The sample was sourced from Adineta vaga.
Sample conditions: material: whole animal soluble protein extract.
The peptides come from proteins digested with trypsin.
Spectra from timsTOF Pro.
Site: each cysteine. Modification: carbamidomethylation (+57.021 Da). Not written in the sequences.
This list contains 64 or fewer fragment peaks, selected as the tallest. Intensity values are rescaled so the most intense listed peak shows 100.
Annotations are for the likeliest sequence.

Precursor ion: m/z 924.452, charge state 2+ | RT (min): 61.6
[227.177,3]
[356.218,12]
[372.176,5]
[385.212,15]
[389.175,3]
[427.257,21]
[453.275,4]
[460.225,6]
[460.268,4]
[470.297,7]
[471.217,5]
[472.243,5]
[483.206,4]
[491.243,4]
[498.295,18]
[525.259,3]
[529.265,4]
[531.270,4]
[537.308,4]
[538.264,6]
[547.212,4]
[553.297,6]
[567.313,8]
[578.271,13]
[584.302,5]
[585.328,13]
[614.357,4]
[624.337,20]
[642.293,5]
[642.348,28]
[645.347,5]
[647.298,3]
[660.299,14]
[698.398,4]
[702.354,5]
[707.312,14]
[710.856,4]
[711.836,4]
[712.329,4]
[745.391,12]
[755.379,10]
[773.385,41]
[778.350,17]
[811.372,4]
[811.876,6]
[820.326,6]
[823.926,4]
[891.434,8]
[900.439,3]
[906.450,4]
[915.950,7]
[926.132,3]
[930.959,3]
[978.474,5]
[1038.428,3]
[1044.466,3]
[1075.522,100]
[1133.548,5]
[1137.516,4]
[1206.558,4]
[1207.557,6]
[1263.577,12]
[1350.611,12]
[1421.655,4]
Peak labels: no ion series assigned
Plausible peptides: unidentified